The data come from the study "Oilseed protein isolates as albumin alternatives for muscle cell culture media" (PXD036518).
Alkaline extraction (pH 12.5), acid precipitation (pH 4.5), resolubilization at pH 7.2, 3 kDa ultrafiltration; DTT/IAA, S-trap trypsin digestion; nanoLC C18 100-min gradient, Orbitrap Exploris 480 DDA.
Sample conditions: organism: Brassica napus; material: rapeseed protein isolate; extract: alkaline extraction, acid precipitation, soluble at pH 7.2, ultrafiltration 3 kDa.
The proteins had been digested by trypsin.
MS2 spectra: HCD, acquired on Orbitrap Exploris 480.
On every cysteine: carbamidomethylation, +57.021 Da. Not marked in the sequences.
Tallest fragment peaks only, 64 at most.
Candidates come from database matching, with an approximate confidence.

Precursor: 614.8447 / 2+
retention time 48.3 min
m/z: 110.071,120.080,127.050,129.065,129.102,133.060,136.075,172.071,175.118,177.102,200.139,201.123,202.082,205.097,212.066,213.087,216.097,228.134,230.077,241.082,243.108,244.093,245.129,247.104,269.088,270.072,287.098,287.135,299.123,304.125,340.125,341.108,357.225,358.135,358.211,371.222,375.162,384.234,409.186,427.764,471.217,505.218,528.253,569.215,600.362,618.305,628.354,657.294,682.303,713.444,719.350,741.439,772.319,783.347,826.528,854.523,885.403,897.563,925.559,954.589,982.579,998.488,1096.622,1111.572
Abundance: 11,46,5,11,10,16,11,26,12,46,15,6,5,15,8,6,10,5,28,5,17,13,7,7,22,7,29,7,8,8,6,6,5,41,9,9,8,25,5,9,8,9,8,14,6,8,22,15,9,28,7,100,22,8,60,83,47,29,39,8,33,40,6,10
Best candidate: NLRPFLLAGNN (prob. 0.50) / NLRPFLIAGNN (prob. 0.50)
Neutral mass: 1227.675 Da
Marked peaks (top candidate): imm(F) at 120.080; int AG at 129.065; y1 at 133.060; int GN at 172.071; a2 at 200.139; b2 at 228.134; y2-NH3 at 230.077; int AGN at 243.108; int PF at 245.129; y2 at 247.104; y3-NH3 at 287.098; y3 at 304.125; y4-NH3 at 358.135; int PFL at 358.211; b6^2 at 371.222; y4 at 375.162; b3 at 384.234; b7^2 at 427.764; y5-NH3 at 471.217; a5 at 600.362; b5 at 628.354; a6 at 713.444; b6 at 741.439; a7 at 826.528; b7 at 854.523; a8 at 897.563; b8 at 925.559; a9 at 954.589; b9 at 982.579; b10 at 1096.622